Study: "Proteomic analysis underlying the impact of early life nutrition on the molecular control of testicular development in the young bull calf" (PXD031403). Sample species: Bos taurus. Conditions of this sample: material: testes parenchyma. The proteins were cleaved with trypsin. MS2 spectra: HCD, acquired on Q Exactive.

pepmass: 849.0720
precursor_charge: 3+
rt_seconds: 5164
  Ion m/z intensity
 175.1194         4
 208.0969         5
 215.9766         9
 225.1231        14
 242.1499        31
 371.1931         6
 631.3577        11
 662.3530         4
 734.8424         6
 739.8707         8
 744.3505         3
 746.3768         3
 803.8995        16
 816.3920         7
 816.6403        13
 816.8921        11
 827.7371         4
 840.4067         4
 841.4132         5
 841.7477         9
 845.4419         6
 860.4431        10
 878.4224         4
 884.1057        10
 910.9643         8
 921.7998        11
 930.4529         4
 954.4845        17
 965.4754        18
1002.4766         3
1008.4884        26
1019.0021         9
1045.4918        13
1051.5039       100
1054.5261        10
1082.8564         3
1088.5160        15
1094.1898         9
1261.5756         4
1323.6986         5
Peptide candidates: {"SMMEEIM(ox)KYETLISTHESTIR": "very low, 25%", "SMM(ox)EEIMKYETLISTHESTIR": "very low, 20%", "SM(ox)MEEIMKYETLISTHESTIR": "very low, 15%"}
The site of the modification is ambiguous.
Neutral mass: 2544.194 Da
Peak annotations under the best match: 175.1194 [y1]; 827.7371 [p-CH4SO^3]; 930.4529 [y8]